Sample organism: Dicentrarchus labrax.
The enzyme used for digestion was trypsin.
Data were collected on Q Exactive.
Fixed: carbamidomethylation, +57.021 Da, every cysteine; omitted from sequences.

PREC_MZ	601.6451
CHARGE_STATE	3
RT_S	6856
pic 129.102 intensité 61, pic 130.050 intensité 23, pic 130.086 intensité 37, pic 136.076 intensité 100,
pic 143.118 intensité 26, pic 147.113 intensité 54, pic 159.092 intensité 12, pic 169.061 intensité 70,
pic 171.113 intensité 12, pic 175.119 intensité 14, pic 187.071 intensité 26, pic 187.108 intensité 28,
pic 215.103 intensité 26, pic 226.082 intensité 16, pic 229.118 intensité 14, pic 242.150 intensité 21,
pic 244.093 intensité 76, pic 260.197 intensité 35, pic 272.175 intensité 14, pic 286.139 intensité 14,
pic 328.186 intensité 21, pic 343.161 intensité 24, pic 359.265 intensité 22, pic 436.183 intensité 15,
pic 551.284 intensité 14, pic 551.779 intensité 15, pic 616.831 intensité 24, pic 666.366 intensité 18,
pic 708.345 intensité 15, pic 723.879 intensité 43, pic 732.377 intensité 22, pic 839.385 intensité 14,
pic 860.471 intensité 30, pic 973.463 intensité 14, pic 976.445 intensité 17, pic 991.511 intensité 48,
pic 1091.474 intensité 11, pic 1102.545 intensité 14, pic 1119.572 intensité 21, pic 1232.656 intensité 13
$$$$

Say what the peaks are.
| m/z | ion |
|---|---|
| 147.113 | y1 |
| 260.197 | y2 |
| 359.265 | y3 |
| 732.377 | y6 |
| 860.471 | y7 |
| 991.511 | y8 |
| 1119.572 | y9 |
| 1232.656 | y10 |
| 616.831 | y10^2+ |
| 666.366 | y11^2+ |
| 723.879 | y12^2+ |
| 130.050 | b1 |
| 187.071 | b2 |
| 244.093 | b3 |
| 129.102 | y1-H2O |
| 130.086 | y1-NH3 |
| 1102.545 | y9-NH3 |
| 551.284 | y9-H2O^2+ |
| 551.779 | y9-NH3^2+ |
| 169.061 | b2-H2O |
| 226.082 | b3-H2O |
| 143.118 | internal GL-CO |
| 171.113 | internal GL |
| 187.108 | internal DV-CO |
| 215.103 | internal DV |
| 229.118 | internal LD |
| 242.150 | internal LQ |
| 286.139 | internal GLD |
| 328.186 | internal LDV |
| 343.161 | internal GGLD |

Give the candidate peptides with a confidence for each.
(+42.01)-SGGLDVLQMKEEDVLK, probability 0.99

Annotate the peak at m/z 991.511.
The peak at m/z 991.511 is y8: the last 8 residues (MKEEDVLK), charge 1+.

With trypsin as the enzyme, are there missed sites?
The enzyme failed to cut after K10, giving a count of 1.

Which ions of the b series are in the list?
b1, b2 and b3.

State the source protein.
Small ribosomal subunit protein uS2 (rpsa, K7DWA9), residues 2 to 17.